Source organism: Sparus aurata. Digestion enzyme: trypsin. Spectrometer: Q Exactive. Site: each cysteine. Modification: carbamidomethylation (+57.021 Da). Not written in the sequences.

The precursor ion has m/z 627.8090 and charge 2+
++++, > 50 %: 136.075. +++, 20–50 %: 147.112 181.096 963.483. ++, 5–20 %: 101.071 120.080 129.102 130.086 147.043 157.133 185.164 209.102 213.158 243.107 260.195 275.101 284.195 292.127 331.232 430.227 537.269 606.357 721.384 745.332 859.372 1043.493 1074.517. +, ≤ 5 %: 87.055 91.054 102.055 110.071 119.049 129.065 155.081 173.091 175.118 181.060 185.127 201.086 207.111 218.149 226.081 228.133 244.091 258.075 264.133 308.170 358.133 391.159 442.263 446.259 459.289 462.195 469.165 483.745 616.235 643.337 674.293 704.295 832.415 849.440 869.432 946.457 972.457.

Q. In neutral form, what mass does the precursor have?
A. 1253.603 Da, obtained as 2 × (m/z − 1.00728).

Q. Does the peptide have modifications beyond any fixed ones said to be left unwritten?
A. No reportable modification.

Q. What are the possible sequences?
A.
- YQNQDFQALK	99%

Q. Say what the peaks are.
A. y1 (147.112); y2 (260.195); y3 (331.232); y4 (459.289); y5 (606.357); y6 (721.384); y7 (849.440); y8 (963.483); b2 (292.127); y1-H2O (129.102); y1-NH3 (130.086); y4-NH3 (442.263); y7-NH3 (832.415); y8-NH3 (946.457); y9-NH3 (1074.517); y9-H2O(2+) (537.269); b2-NH3 (275.101); a2 (264.133); AL-CO internal (157.133); AL internal (185.127); QN internal (243.107); QD internal (244.091); NQD internal (358.133); QDF internal (391.159); DFQA internal (462.195); immonium N (87.055); immonium Q (101.071); immonium F (120.080); immonium Y (136.075)

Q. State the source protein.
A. Calpain 1, (mu/I) large subunit b (A0A671V3P2), residues 29 to 38; number of other genes with the same peptide: 10.

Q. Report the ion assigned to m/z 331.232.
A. The peak at m/z 331.232 is the ion y3, which here means the last 3 residues (ALK), charge 1+.

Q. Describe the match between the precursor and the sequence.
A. The mass error is -0.5 ppm, as the calculated m/z is 627.8093.